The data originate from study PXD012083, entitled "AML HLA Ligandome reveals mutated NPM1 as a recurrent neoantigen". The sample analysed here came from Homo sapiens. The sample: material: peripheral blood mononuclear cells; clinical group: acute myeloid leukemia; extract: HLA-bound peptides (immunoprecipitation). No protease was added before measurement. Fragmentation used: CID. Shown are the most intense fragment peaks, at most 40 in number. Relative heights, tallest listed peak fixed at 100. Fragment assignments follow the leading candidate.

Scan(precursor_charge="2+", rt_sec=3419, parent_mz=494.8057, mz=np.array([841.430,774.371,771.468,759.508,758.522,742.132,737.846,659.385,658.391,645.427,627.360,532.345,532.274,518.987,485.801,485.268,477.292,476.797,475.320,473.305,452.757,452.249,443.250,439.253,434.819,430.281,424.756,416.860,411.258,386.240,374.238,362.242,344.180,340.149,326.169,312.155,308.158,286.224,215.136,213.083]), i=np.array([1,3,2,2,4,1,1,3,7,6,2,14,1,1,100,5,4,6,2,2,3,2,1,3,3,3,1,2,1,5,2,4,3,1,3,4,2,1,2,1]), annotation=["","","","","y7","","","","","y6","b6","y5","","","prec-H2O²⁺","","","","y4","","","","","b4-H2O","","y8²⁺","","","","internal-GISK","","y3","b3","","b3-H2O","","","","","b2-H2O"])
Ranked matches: {"ETLLGISKK": "high"}
PTMs: none | Monoisotopic mass: 987.5964 Da | Share of listed intensity explained: 70% | Bonds covered: 6 of 8 | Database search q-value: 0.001 | Source protein: Nucleolus and neural progenitor protein (NEPRO, Q6NW34) | Species: Homo sapiens | Neutral mass: 987.597 Da